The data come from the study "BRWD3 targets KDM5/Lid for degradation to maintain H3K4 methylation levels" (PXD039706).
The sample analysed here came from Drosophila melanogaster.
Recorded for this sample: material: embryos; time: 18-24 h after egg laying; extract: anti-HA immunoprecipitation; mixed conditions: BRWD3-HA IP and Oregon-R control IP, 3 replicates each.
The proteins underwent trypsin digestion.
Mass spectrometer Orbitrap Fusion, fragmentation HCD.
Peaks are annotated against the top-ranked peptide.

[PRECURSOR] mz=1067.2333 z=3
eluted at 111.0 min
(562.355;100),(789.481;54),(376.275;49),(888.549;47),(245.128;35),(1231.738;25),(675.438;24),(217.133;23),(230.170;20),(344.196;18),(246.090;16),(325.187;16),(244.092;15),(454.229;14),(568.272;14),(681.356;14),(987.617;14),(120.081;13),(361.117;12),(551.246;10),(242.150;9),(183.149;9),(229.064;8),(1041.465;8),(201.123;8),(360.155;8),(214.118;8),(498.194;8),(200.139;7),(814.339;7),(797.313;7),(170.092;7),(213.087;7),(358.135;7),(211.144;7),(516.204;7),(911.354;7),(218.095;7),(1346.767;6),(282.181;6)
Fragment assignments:
m/z 376.28: y1
m/z 562.36: y2
m/z 675.44: y3
m/z 789.48: y4
m/z 888.55: y5
m/z 987.62: y6
m/z 1231.74: y8
m/z 1346.77: y9
m/z 246.09: b2
m/z 361.12: b3
m/z 814.34: b7
m/z 1041.47: b9
m/z 229.06: b2-NH3
m/z 797.31: b7-NH3
m/z 911.35: b8-NH3
m/z 218.10: a2
m/z 183.15: internal PL-CO
m/z 201.12: internal SL
m/z 211.14: internal PL
m/z 213.09: internal DP
m/z 214.12: internal VN
m/z 217.13: internal PF-CO
m/z 242.15: internal LQ
m/z 244.09: internal NE
m/z 245.13: internal PF
m/z 325.19: internal PLN
m/z 344.20: internal PFV
m/z 358.14: internal NEN
m/z 360.16: internal DPF
m/z 454.23: internal PLNE
m/z 568.27: internal PLNEN
m/z 681.36: internal PLNENI
m/z 120.08: F immonium
m/z 230.17: intact tag
Sequences that fit:
1. NMDPLNENIVSLLQGSQDPFVVNIWK[TMT6plex] [probable, 90%]
Modifications: a TMT 6/10/11-plex tag on K26; Calculated monoisotopic mass: 3198.6586 Da; Error: +6.1 ppm; Share of listed intensity explained: 93%; Bonds covered: 12 of 25